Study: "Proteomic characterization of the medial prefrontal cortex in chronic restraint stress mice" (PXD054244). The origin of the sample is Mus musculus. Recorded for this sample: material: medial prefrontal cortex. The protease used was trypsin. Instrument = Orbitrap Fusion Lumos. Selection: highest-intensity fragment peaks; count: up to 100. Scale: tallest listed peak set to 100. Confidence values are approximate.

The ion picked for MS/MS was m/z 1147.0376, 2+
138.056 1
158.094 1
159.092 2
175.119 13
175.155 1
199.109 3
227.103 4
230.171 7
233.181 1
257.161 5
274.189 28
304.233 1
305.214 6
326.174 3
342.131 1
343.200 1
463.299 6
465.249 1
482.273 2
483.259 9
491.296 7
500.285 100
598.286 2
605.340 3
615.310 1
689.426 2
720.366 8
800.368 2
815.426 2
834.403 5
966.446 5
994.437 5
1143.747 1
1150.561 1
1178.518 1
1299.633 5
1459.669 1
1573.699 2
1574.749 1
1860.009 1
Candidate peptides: {"(+304.21)-WNDNC(+57.02)PSWNTVDPEVR": "confident, 99%"}
Mods: a TMTpro tag on the N-terminus and carbamidomethylation on C5 | Theoretical neutral mass: 2292.0554 Da | Intensity explained: 91% | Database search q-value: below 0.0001 | Measured neutral mass: 2292.061 Da
Matched peaks:
158.094,y1-NH3+
159.092,immonium W
175.119,y1+
199.109,internal PE-CO
227.103,internal PE
257.161,y2-NH3+
274.189,y2+
305.214,whole tag
326.174,internal PEV
342.131,internal DPE
463.299,a1+
482.273,y4-H2O+
483.259,y4-NH3+
491.296,b1+
500.285,y4+
598.286,y5-NH3+
605.340,b2+
615.310,y5+
720.366,b3+
815.426,y7+
834.403,b4+
966.446,a5+
994.437,b5+
1178.518,b7+
1299.633,y11+
1459.669,y12+
1573.699,y13+